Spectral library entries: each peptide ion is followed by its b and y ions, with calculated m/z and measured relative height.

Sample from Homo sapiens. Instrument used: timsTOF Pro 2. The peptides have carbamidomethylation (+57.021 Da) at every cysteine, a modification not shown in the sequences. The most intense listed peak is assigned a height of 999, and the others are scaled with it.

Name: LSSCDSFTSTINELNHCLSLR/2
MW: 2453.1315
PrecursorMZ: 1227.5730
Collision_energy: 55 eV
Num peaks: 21
375.235 561 y3
448.186 340 b4
488.319 999 y4
563.213 409 b5
648.350 999 y5
650.245 512 b6
785.409 871 y6
797.313 423 b7
898.361 389 b8
899.452 576 y7
985.393 468 b9
1012.536 497 y8
1086.441 276 b10
1141.578 596 y9
1199.525 251 b11
1255.621 266 y10
1313.568 217 b12
1368.705 251 y11
1469.753 236 y12
1556.785 354 y13
1657.833 443 y14

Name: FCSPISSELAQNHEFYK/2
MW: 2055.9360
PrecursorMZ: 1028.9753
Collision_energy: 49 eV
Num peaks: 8
395.138 999 b3
586.287 811 y4
605.275 304 b5
692.307 405 b6
837.389 391 y6
1021.466 622 b9
1036.485 615 y8
1278.611 543 y10

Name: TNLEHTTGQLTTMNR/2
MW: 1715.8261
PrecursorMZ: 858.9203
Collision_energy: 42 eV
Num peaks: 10
458.225 999 b4
595.283 759 b5
696.331 532 b6
735.382 753 y6
920.462 584 y8
1021.510 266 y9
1095.543 869 b10
1122.557 460 y10
1259.616 344 y11
1388.659 707 y12

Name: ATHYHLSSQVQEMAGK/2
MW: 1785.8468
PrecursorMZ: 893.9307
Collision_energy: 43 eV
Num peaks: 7
310.151 999 b3
473.214 612 b4
535.254 828 y5
723.357 171 b6
1064.504 900 y10
1124.548 432 b10
1314.647 378 y12